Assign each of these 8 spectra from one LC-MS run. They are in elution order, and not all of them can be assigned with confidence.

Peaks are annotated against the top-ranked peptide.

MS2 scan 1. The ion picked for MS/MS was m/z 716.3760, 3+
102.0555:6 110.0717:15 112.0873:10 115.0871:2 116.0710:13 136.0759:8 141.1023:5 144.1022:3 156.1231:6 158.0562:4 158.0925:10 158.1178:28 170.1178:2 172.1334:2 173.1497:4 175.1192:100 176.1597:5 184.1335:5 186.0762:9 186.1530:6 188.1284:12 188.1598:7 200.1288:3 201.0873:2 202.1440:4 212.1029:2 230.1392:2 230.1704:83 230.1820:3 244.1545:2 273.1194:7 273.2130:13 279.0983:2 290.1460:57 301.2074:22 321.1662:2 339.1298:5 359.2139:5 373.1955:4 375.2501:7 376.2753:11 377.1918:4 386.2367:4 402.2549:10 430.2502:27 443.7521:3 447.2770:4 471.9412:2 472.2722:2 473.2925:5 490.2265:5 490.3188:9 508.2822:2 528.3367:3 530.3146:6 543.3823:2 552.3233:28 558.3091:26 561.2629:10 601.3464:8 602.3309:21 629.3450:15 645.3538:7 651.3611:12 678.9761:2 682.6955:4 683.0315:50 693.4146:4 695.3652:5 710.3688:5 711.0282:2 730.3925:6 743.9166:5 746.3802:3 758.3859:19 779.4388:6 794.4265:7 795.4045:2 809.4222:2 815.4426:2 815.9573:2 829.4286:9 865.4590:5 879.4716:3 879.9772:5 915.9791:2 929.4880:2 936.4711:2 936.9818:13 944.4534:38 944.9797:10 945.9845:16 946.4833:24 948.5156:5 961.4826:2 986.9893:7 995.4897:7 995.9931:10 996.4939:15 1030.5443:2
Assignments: 175.12 [y1 +R], 290.15 [y2 +D], 490.23 [y4 +AE], 602.33 [y7++ +K(tmt)K(succ)Q], 695.37 [y9++ +AD], 795.40 [y11++ +AE], 301.21 [b1 +(tmt)-A], 430.25 [b2 +E], 558.31 [b3 +Q], 629.35 [b4 +A], 758.39 [b5 +E], 829.43 [b6 +A], 944.45 [b7 +D], 651.36 [b8++ +K(tmt)], 929.49 [b12++], 986.99 [b13++ +D], 158.09 [y1-NH3], 273.12 [y2-NH3], 273.21 [a1], 402.25 [a2], 530.31 [a3], 730.39 [a5], 710.37 [precursor-H2O+++], 201.09 [int. AE], 473.29 [int. DK(tmt)], 102.06 [immonium E], 112.09 [immonium R-NH3], 230.17 [tag ion]
Best hit: (tmt)-AEQAEADK(tmt)K(succ)QAEDR
Assignment confidence: moderate, 80%
Observed mass: 2146.106 Da

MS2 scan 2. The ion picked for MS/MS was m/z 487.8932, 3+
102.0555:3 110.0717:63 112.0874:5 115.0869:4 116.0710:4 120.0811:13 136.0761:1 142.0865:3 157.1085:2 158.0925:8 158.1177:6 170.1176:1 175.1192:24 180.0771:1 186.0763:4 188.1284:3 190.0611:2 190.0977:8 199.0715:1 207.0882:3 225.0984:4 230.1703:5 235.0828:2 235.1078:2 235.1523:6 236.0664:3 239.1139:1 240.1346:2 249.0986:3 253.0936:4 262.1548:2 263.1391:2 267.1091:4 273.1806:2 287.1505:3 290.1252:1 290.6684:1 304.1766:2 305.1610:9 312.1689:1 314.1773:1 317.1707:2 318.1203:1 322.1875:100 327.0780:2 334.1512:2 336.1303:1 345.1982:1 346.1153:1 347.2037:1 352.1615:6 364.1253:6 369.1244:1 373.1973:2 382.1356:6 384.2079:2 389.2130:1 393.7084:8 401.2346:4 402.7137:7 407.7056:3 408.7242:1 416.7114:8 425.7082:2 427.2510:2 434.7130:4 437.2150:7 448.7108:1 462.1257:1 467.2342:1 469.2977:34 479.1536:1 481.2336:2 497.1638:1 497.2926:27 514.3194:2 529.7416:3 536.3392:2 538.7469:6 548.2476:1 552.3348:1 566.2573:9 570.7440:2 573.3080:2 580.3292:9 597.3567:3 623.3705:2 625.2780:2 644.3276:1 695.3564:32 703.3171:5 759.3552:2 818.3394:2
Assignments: 175.12 [y1 +R], 322.19 [y2 +F], 437.22 [y3 +D], 566.26 [y4 +E], 703.32 [y5 +H], 352.16 [y5++], 818.34 [y6 +D], 384.21 [b2 +(tmt)-N(-nh3)G], 497.29 [b3 +L], 644.33 [b4 +M(ox)], 759.36 [b5 +D], 448.71 [b6++ +H], 570.74 [b8++ +ED], 157.11 [y1-H2O], 158.09 [y1-NH3], 304.18 [y2-H2O], 305.16 [y2-NH3], 548.25 [y4-H2O], 580.33 [b4-CH4SO], 695.36 [b5-CH4SO], 469.30 [a3], 225.10 [int. DH-CO], 239.11 [int. HE-CO], 249.10 [int. HE-H2O], 253.09 [int. DH], 267.11 [int. HE], 364.13 [int. DHE-H2O], 382.14 [int. DHE], 497.16 [int. DHED], 102.06 [immonium E], 110.07 [immonium H], 112.09 [immonium R-NH3], 120.08 [immonium F], 230.17 [tag ion]
Best hit: (tmt)-N(-nh3)GLM(ox)DHEDFR
Assignment confidence: moderate, 70%
Observed mass: 1460.658 Da

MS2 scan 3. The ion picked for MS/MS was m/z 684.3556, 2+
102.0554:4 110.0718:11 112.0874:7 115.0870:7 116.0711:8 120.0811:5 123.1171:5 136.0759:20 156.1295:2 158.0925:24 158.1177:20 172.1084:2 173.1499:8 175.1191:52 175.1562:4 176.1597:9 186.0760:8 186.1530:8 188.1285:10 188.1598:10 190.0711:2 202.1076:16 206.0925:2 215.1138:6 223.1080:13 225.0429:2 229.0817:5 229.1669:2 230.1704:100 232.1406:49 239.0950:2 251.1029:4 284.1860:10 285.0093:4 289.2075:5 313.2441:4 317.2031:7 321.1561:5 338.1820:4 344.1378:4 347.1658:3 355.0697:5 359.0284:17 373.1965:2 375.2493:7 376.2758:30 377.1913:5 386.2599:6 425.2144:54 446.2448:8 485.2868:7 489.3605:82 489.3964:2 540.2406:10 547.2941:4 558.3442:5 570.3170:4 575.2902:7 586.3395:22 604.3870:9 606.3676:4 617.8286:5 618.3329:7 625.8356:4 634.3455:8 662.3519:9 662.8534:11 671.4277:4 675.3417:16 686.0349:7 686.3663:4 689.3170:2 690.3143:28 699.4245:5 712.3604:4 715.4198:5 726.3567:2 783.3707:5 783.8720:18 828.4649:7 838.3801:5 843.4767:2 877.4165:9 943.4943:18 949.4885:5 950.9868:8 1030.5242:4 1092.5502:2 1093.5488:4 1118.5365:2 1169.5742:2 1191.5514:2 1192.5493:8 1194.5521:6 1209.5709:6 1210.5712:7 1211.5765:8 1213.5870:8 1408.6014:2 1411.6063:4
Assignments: 175.12 [y1 +R], 338.18 [y2 +Y], 425.21 [y3 +S], 540.24 [y4 +D], 586.34 [b2 +(tmt)-QK(succ)], 699.42 [b3 +L], 828.46 [b4 +E], 943.49 [b5 +D], 1030.52 [b6 +S], 158.09 [y1-NH3], 321.16 [y2-NH3], 558.34 [a2], 671.43 [a3], 675.34 [precursor-H2O++], 102.06 [immonium E], 112.09 [immonium R-NH3], 136.08 [immonium Y], 230.17 [tag ion]
Best hit: (tmt)-QK(succ)LEDSYR
Assignment confidence: strong, 90%
Calculated mass: 1366.6931 Da
Error: +2.6 ppm
Species: Mus musculus
Observed mass: 1366.697 Da
Order not shown by the fragments: Q1-K2

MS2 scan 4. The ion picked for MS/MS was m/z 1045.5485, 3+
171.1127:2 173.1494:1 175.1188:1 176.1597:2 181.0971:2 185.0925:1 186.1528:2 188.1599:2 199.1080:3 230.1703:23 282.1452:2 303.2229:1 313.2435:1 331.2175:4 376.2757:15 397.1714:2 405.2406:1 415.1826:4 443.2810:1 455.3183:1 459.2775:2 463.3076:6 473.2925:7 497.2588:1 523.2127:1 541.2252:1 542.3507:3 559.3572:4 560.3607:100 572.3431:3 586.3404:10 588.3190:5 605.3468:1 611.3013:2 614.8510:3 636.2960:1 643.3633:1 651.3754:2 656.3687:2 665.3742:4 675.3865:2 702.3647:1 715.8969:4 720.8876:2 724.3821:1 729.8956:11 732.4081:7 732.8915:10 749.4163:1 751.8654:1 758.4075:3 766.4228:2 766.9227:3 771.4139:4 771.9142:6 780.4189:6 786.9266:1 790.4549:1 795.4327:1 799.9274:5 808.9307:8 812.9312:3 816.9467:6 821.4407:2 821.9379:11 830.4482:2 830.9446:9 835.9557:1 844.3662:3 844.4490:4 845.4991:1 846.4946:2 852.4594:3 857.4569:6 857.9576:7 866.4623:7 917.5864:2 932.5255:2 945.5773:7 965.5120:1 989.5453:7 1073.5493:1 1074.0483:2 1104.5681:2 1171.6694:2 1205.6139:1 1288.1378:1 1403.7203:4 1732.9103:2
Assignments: 376.28 [y1 +K(tmt)], 463.31 [y2 +S], 560.36 [y3 +P], 675.39 [y4 +D], 732.41 [y5 +G], 845.50 [y6 +L], 932.53 [y7 +S], 989.55 [y8 +G], 1104.57 [y9 +N(deam)], 1205.61 [y10 +T], 1403.72 [y12 +PT], 702.36 [y12++], 331.22 [b1 +(tmt)-T], 459.28 [b2 +Q], 588.32 [b3 +E], 945.58 [b4 +K(tmt)], 473.29 [b4++], 1171.67 [b6 +PE], 586.34 [b6++], 614.85 [b7++ +G], 665.37 [b8++ +T], 729.90 [b9++ +E], 780.42 [b10++ +T], 830.94 [b11++ +T], 866.46 [b12++ +A], 965.51 [b14++ +PT], 1073.55 [b16++ +TN(deam)], 1288.14 [b21++], 542.35 [y3-H2O], 656.37 [b8-H2O++], 720.89 [b9-H2O++], 771.41 [b10-H2O++], 821.94 [b11-H2O++], 857.46 [b12-H2O++], 303.22 [a1], 917.59 [a4], 171.11 [int. LG], 181.10 [int. PT-H2O], 185.09 [int. PS], 199.11 [int. PT], 415.18 [int. PTTN(deam)], 455.32 [int. K(tmt)P], 230.17 [tag ion], 771.91 [b10-H2O++ M+1], 857.96 [b12-H2O++ M+1], 1074.05 [b16++ M+1]
Best hit: (tmt)-TQEK(tmt)PEGTETTAPTTN(deam)GSLGDPSK(tmt)
Assignment confidence: very strong, 99%
Calculated mass: 3133.6235 Da
Error: +0.0 ppm
Species: Mus musculus
Observed mass: 3133.624 Da
Order not shown by the fragments: P5-E6, P13-T14

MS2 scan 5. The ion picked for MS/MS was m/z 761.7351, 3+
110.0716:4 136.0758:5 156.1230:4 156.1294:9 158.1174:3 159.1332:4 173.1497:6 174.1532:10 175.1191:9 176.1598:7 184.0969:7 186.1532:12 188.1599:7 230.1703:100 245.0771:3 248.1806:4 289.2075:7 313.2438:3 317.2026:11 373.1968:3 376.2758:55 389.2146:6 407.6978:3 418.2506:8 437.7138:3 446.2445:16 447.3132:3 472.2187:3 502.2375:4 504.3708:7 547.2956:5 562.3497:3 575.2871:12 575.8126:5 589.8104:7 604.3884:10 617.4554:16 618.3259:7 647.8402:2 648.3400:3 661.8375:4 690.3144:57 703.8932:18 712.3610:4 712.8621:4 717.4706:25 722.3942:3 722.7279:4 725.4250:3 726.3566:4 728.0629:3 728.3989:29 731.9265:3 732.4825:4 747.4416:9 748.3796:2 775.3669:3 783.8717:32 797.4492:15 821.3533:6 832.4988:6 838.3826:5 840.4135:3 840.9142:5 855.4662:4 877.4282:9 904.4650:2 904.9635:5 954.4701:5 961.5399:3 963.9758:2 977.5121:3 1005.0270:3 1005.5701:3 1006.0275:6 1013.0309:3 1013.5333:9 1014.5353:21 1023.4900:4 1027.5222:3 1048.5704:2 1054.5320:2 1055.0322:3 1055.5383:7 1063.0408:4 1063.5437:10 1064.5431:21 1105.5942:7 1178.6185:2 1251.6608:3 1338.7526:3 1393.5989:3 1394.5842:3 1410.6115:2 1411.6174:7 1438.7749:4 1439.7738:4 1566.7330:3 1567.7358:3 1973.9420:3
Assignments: 376.28 [y1 +K(tmt)], 604.39 [y2 +K(succ)], 717.47 [y3 +L], 832.50 [y4 +D], 961.54 [y5 +E], 1048.57 [y6 +S], 1105.59 [y7 +G], 731.93 [y8++ +K(tmt)], 797.45 [y9++ +M], 317.20 [b1 +(tmt)-S], 446.24 [b2 +E], 575.29 [b3 +E], 690.31 [b4 +D], 821.35 [b5 +M], 1178.62 [b6 +K(tmt)], 589.81 [b6++], 618.33 [b7++ +G], 661.84 [b8++ +S], 726.36 [b9++ +E], 1566.73 [b10 +D], 783.87 [b10++], 840.41 [b11++ +L], 954.47 [b12++ +K(succ)], 289.21 [a1], 418.25 [a2], 547.30 [a3], 230.17 [tag ion], 840.91 [b11++ M+1], 1567.74 [b10 M+1]
Best hit: (tmt)-SEEDMK(tmt)GSEDLK(succ)K(tmt)
Assignment confidence: strong, 90%
Calculated mass: 2282.1920 Da
Error: -3.7 ppm
Species: Mus musculus
Observed mass: 2282.183 Da
Order not shown by the fragments: none

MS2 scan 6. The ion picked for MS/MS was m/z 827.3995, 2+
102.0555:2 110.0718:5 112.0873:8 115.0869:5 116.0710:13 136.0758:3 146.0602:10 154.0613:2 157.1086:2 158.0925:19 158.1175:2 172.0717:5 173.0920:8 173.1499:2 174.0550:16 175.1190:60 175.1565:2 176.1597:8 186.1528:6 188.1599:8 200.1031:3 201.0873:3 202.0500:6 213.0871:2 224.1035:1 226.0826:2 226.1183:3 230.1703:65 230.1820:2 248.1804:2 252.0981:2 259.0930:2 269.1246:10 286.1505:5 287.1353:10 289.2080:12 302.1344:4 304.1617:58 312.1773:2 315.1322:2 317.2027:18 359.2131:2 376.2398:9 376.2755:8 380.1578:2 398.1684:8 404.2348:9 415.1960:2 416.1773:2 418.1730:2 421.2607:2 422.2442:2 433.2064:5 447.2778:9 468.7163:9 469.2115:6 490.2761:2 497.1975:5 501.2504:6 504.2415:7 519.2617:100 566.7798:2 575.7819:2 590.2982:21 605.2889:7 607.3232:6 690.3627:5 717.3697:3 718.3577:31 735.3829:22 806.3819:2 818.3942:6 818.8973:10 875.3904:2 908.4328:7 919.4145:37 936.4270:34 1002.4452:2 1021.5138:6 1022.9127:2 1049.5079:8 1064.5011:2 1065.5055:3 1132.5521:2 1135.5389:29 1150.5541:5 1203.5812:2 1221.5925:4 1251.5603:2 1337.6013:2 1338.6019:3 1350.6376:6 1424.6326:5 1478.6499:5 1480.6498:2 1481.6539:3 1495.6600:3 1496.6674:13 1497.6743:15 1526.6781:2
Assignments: 175.12 [y1 +R], 304.16 [y2 +E], 433.21 [y3 +E], 504.24 [y4 +A], 605.29 [y5 +T], 1064.50 [y8 +QW(diox)L], 1135.54 [y9 +A], 1337.60 [y11 +SD], 317.20 [b1 +(tmt)-S], 404.23 [b2 +S], 519.26 [b3 +D], 590.30 [b4 +A], 718.36 [b5 +Q], 936.43 [b6 +W(diox)], 1049.51 [b7 +L], 1150.55 [b8 +T], 1221.59 [b9 +A], 1350.64 [b10 +E], 157.11 [y1-H2O], 158.09 [y1-NH3], 286.15 [y2-H2O], 287.14 [y2-NH3], 415.20 [y3-H2O], 416.18 [y3-NH3], 501.25 [b3-H2O], 1132.55 [b8-H2O], 1203.58 [b9-H2O], 289.21 [a1], 376.24 [a2], 690.36 [a5], 908.43 [a6], 1021.51 [a7], 818.39 [precursor-H2O++], 173.09 [int. TA], 200.10 [int. AQ], 201.09 [int. AE], 259.09 [int. EE], 302.13 [int. TAE], 315.13 [int. DAQ], 418.17 [int. AQW(diox)], 102.06 [immonium E], 112.09 [immonium R-NH3], 230.17 [tag ion], 818.90 [precursor-H2O++ M+1], 1065.51 [y8 M+1], 1338.60 [y11 M+1]
Best hit: (tmt)-SSDAQW(diox)LTAEER
Assignment confidence: strong, 90%
Calculated mass: 1652.7845 Da
Error: -0.0 ppm
Species: Mus musculus
Observed mass: 1652.784 Da
Order not shown by the fragments: none

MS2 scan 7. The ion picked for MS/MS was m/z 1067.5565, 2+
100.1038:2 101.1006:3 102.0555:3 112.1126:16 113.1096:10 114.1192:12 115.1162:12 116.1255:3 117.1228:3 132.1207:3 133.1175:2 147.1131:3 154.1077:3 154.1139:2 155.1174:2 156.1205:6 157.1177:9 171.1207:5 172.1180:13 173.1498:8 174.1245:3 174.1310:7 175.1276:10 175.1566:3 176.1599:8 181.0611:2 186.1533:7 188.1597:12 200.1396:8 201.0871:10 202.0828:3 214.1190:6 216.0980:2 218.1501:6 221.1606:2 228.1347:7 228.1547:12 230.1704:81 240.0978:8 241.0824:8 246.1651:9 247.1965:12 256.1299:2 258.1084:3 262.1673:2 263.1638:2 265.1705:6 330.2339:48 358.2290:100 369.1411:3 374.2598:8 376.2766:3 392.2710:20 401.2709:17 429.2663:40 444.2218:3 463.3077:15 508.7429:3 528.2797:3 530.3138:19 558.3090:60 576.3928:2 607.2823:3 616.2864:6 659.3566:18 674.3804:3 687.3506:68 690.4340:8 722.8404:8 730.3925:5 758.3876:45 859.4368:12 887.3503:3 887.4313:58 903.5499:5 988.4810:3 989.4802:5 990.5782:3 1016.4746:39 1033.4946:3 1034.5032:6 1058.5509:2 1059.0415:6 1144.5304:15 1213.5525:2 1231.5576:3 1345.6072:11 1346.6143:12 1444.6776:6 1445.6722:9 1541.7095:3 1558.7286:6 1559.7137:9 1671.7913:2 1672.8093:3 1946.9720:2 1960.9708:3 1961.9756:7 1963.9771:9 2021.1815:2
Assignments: none
Best hit: none found
Observed mass: 2133.098 Da

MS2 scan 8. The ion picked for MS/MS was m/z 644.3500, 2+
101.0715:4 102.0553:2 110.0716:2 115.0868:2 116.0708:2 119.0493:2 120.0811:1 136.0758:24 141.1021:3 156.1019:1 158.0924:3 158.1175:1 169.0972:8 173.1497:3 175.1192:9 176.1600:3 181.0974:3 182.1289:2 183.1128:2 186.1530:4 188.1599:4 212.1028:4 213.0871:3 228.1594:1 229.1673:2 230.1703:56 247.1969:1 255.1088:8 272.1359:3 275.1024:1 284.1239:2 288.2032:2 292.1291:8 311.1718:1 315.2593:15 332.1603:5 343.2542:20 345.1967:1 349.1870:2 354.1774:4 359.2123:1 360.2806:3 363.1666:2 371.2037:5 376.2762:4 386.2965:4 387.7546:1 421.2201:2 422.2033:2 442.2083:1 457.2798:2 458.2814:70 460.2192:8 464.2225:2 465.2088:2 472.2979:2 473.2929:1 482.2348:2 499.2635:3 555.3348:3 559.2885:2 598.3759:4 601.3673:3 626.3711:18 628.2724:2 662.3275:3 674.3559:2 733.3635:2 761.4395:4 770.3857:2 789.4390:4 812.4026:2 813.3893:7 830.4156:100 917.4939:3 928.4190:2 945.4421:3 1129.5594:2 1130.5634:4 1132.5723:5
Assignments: 175.12 [y1 +R], 272.14 [y2 +D(-h2o)], 371.20 [y3 +V], 499.26 [y4 +Q], 662.33 [y5 +Y], 733.36 [y6 +A], 830.42 [y7 +P], 945.44 [y8 +D], 343.25 [b1 +(tmt)-L], 458.28 [b2 +D], 555.33 [b3 +P], 626.37 [b4 +A], 789.44 [b5 +Y], 917.49 [b6 +Q], 158.09 [y1-NH3], 255.11 [y2-NH3], 354.18 [y3-NH3], 482.23 [y4-NH3], 812.40 [y7-H2O], 813.39 [y7-NH3], 928.42 [y8-NH3], 464.22 [y8-H2O++], 315.26 [a1], 598.38 [a4], 761.44 [a5], 141.10 [int. PA-CO], 169.10 [int. PA], 213.09 [int. DP], 284.12 [int. DPA], 292.13 [int. YQ], 332.16 [int. PAY], 363.17 [int. AYQ], 460.22 [int. PAYQ], 559.29 [int. PAYQV], 101.07 [immonium Q], 136.08 [immonium Y], 230.17 [tag ion]
Best hit: (tmt)-LDPAYQVD(-h2o)R
Assignment confidence: strong, 90%
Calculated mass: 1286.6822 Da
Error: +2.5 ppm
Species: Mus musculus
Observed mass: 1286.685 Da
Order not shown by the fragments: none

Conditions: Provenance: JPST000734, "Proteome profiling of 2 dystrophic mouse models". The analysed material came from Mus musculus. Recorded for this sample: strain: C57BL/6 background; material: tibialis anterior muscle; health: mixed: healthy and Duchenne muscular dystrophy models; time: 80 weeks of age; multiplexed genotypes: wild type, mdx, mdx52 (3 mice each); fraction: IEF fraction 23. The peptides come from proteins digested with trypsin. Precursors were fragmented using HCD; instrument: Q Exactive.